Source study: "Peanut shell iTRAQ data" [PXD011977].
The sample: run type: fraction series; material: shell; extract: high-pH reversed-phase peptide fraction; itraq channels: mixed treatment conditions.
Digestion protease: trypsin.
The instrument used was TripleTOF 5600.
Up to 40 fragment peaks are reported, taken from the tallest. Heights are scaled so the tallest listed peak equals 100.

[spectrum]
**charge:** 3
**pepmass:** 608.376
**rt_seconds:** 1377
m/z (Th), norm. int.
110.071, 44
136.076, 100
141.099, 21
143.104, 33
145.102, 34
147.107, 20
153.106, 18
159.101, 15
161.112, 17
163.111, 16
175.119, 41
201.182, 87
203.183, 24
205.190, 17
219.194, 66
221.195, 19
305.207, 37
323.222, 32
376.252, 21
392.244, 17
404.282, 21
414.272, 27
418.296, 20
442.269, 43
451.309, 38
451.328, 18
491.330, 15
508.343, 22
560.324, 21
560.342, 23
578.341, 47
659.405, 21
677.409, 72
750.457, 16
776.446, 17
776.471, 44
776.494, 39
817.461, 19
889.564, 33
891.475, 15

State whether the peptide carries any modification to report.
Yes - an iTRAQ 8-plex tag on the N-terminus and an iTRAQ 8-plex tag on K13.

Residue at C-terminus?
K, lysine.

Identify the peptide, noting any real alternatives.
[iTRAQ8plex]-SVSVVLLAGGQGK[iTRAQ8plex]
Probability correct: 99%

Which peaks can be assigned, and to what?
mz,ion
392.24,b1+
508.34,y2+
560.34,b3-H2O+
578.34,b3+
659.41,b4-H2O+
677.41,b4+
776.47,b5+
889.56,b6+

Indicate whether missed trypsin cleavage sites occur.
No missed sites.

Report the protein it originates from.
2-C-methyl-D-erythritol 4-phosphate cytidylyltransferase, chloroplastic (Ahy_B01g056256, A0A445AYE6), residues 93 to 105.